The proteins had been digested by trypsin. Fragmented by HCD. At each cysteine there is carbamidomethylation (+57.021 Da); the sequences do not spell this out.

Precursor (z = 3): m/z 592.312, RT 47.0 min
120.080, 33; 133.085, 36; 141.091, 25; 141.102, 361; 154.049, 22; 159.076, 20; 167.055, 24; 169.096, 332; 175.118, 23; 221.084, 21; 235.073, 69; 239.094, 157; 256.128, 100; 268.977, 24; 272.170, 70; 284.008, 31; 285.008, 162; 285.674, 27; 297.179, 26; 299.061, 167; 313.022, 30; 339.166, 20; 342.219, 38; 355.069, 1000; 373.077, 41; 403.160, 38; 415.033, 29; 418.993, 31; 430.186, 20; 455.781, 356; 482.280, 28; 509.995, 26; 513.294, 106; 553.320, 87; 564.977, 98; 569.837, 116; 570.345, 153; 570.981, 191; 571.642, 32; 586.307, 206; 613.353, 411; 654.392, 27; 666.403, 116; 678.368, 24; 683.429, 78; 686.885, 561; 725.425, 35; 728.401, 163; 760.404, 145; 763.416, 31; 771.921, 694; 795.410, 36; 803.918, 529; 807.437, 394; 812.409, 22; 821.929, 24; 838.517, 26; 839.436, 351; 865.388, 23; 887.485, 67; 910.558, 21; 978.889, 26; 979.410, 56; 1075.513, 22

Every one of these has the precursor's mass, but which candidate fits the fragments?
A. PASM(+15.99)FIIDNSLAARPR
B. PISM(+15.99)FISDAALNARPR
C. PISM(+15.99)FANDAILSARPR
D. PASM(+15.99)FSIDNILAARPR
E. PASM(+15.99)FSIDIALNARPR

Answer: D
Matched b and y ions by option: 14 for A, 4 for B, 3 for C, 19 for D and 15 for E.

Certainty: almost certain, 99%
Marked peaks: 175.12 is y1, 272.17 is y2, 570.35 is y5, 285.67 is y5(2+), 683.43 is y6, 342.22 is y6(2+), 910.56 is y8, 455.78 is y8(2+), 513.29 is y9(2+), 569.84 is y10(2+), 613.35 is y11(2+), 686.89 is y12(2+), 760.40 is y13(2+), 803.92 is y14(2+), 839.44 is y15(2+), 169.10 is b2, 256.13 is b3, 403.16 is b4, 979.41 is b9, 482.28 is y4-NH3, 553.32 is y5-NH3, 666.40 is y6-NH3, 678.37 is y12-NH3(2+), 728.40 is y13-CH4SO(2+), 771.92 is y14-CH4SO(2+), 795.41 is y14-NH3(2+), 807.44 is y15-CH4SO(2+), 339.17 is b4-CH4SO, 141.10 is a2, 570.98 is precursor-CH4SO(3+), 586.31 is precursor-H2O(3+), 159.08 is int AS, 235.07 is int SM(+15.99), 120.08 is imm(F)